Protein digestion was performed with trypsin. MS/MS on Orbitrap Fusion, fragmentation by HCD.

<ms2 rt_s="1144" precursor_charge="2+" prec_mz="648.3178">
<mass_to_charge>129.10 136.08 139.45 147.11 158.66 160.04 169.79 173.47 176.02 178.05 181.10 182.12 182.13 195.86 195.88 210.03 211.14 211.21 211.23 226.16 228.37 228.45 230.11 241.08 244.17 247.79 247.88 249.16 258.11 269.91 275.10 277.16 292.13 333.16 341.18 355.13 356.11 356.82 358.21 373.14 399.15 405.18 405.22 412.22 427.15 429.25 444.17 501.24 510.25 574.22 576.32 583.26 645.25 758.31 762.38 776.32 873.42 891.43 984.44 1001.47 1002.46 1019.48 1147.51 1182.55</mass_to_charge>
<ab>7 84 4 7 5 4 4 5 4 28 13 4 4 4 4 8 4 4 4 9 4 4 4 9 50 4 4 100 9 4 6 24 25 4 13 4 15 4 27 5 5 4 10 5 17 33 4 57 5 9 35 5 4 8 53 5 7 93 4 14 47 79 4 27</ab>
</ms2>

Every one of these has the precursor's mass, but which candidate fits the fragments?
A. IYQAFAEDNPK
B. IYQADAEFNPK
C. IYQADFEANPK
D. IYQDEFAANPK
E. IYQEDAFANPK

E, IYQEDAFANPK.

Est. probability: 99%
Peak annotations: 147.11: y1+ | 244.17: y2+ | 358.21: y3+ | 429.25: y4+ | 576.32: y5+ | 762.38: y7+ | 891.43: y8+ | 1019.48: y9+ | 510.25: y9++ | 1182.55: y10+ | 277.16: b2+ | 405.22: b3+ | 129.10: y1-H2O+ | 226.16: y2-H2O+ | 341.18: y3-NH3+ | 412.22: y4-NH3+ | 873.42: y8-H2O+ | 1001.47: y9-H2O+ | 1002.46: y9-NH3+ | 501.24: y9-H2O++ | 583.26: y10-NH3++ | 249.16: a2+ | 230.11: int(QE-CO) | 258.11: int(QE) | 292.13: int(YQ) | 333.16: int(FAN) | 355.13: int(QED-H2O) | 373.14: int(QED) | 405.18: int(DAFA) | 444.17: int(QEDA) | 136.08: immonium Y